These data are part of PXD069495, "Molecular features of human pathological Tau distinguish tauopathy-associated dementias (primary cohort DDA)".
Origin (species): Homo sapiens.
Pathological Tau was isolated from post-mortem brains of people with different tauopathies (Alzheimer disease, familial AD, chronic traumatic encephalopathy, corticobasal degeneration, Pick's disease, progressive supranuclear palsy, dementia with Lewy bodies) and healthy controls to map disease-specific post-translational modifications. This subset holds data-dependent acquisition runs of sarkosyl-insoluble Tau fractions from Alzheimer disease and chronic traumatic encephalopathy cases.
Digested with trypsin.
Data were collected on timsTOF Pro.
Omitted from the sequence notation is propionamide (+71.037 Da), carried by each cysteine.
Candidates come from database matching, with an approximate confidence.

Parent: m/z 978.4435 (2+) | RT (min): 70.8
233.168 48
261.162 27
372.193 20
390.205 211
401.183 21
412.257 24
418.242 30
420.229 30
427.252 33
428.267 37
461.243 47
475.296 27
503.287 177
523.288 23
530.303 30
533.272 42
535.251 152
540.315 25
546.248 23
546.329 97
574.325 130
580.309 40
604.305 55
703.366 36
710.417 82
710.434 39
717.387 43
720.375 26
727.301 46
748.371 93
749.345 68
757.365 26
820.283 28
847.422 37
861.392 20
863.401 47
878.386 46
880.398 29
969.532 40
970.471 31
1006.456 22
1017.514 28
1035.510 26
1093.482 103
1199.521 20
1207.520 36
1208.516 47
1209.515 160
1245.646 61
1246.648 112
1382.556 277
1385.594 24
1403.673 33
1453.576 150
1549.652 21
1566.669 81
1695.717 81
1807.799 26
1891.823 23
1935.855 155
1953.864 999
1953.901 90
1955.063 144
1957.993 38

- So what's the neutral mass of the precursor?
  1954.872 Da, i.e. (m/z − 1.00728) × 2.

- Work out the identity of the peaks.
  233.168 (a2+); 261.162 (b2+); 372.193 (b3-H2O+); 390.205 (b3+); 420.229 (y3+); 475.296 (a4+); 503.287 (b4+); 535.251 (y4+); 546.329 (a5+); 574.325 (b5+); 720.375 (a6+); 727.301 (y12++); 748.371 (b6+); 749.345 (y6+); 863.401 (b7+); 878.386 (y7+); 1006.456 (y8+); 1093.482 (y9+); 1207.520 (b10+); 1208.516 (y10+); 1382.556 (y11+); 1453.576 (y12+); 1549.652 (y13-NH3+); 1566.669 (y13+); 1695.717 (y14+)

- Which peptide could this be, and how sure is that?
  FLELACDSQEDVDSWK
Probability correct: 99%
Likely interfering peptide: QAVLGAGLPISTPCTTINK (2+, m/z 978.04): 412.257 (b4+); 540.315 (b6+); 710.417 (b8+); 1035.510 (y9+); 1245.646 (y11+)